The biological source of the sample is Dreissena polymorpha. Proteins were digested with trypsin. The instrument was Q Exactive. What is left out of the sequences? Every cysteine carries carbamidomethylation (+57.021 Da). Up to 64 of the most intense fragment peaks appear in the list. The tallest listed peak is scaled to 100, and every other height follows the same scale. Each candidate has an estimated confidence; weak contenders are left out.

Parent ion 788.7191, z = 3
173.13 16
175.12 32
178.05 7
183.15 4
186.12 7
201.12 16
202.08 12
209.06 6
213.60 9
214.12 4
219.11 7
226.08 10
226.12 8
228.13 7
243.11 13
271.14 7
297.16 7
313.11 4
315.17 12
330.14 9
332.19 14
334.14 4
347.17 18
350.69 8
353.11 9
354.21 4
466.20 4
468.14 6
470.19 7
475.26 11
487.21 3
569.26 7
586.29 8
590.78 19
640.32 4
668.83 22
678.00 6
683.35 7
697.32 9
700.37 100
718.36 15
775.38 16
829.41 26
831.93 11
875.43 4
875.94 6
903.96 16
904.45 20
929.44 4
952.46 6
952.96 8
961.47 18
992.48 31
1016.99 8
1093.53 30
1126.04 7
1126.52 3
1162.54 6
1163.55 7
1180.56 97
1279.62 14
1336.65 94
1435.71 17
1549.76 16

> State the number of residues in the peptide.
The peptide is 22 residues long.

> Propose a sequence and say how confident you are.
ISNQN[+0.9840]GSLNVGVSTYEPQKGDR
Probability: 90%

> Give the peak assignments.
y6	700.37
y10	1180.56
y12	1336.65
y1	175.12
y8	992.48
y9	1093.53
y7	829.41
y12++	668.83
y10++	590.78
y3	347.17
y18++	961.47
y13	1435.71
b2	201.12
y17++	903.96
y14	1549.76
a2	173.13
y14++	775.38
y13++	718.36
y11	1279.62
int. NQ	243.11
int. SN	202.08
b3	315.17
y4	475.26
y15++	831.93
y3-NH3	330.14
int. PQ	226.12
y19-NH3++	1016.99
y18-NH3++	952.96
y6++	350.69
int. KG	186.12
int. LN	228.13
y6-NH3	683.35
y21++	1126.04
int. NVG	271.14
b3-H2O	297.16
y10-H2O	1162.54
y18-H2O++	952.46
int. NV	214.12
y11++	640.32
b9	929.44
int. PQK	354.21

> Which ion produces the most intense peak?
The ion y6 gives the peak at m/z 700.37; it corresponds to the last 6 residues (PQKGDR), charge 1+.

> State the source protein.
Transcobalamin-like C-terminal domain-containing protein (DPMN_089122, A0A9D4KVD0), residues 110 to 131.

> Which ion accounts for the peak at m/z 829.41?
For m/z 829.41, the assignment is y7: the last 7 residues (EPQKGDR), charge 1+.

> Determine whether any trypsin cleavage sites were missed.
Missed cleavage count: 1; located after K19.